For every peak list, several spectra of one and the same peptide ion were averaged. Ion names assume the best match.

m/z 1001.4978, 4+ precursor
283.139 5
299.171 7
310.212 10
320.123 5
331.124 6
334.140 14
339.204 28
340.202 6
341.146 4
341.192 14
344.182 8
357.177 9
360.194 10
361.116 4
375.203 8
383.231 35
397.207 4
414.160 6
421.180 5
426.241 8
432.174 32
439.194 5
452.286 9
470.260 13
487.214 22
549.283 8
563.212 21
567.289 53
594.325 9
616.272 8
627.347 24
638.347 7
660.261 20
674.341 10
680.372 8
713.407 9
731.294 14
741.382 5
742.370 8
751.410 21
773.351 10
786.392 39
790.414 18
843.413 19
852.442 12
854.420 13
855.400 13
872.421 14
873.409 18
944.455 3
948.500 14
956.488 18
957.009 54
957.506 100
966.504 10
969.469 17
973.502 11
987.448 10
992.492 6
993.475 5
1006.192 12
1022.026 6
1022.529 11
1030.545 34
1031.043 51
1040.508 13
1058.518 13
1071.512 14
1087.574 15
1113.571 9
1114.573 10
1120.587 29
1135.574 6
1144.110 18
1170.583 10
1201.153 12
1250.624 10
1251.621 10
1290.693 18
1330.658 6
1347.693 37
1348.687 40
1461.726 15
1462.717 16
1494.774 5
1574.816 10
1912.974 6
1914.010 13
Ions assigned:
341.19 → y3
567.29 → y5
680.37 → y6
751.41 → y7
966.50 → y9
1113.57 → y10
1250.62 → y11
1347.69 → y12
674.34 → y12^2
1462.72 → y13
852.44 → y15^2
1914.01 → y17
957.51 → y17^2
1031.04 → y18^2
1087.57 → y19^2
1201.15 → y21^2
1006.19 → y27^3
432.17 → b4
563.21 → b5
660.26 → b6
773.35 → b7
872.42 → b8
987.45 → b9
549.28 → y5-18
948.50 → y9-18
1330.66 → y12-17
843.41 → y15-18^2
1022.03 → y18-18^2
1022.53 → y18-17^2
1135.57 → y20-18^2
414.16 → b4-18
854.42 → b8-18
855.40 → b8-17
283.14 → internal PQG
299.17 → internal ALN
310.21 → internal PIV
320.12 → internal GFD
331.12 → internal TND
334.14 → internal FDA
339.20 → internal PLQ
341.15 → internal DPQ
357.18 → internal QIN[+0.9840]
361.12 → internal NDM
375.20 → internal NLF
397.21 → internal LPEG
421.18 → internal PEGH
452.29 → internal PLQI
470.26 → internal LQIN[+0.9840]
616.27 → internal PQGFDA
340.20 → internal PLQ+i
1114.57 → y10+i
1251.62 → y11+i
1348.69 → y12+i
Peptide: TTNDMPIVDPQGFDALNLFPLQIN[+0.9840]PHFTNALPEGHK - fairly confident; else TTNDMPIVDPQGFDALN[+0.9840]LFPLQINPHFTNALPEGHK - doubtful
The peaks do not settle the modification site.
Modified residues: deamidation on N24 | Theoretical neutral mass: 4001.9622 Da | From protein: Peptidase E (pepE, P0A7C6) | Residues: 132-167 | Protein's organism: Escherichia coli | Residues the ladder does not order: T1-D4, P10-A15, L16-N17, P20-L21, Q22-I23, T28-N29, P32-E33, G34-K36

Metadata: This sample is of Escherichia coli origin. Note that fragmentation was by HCD.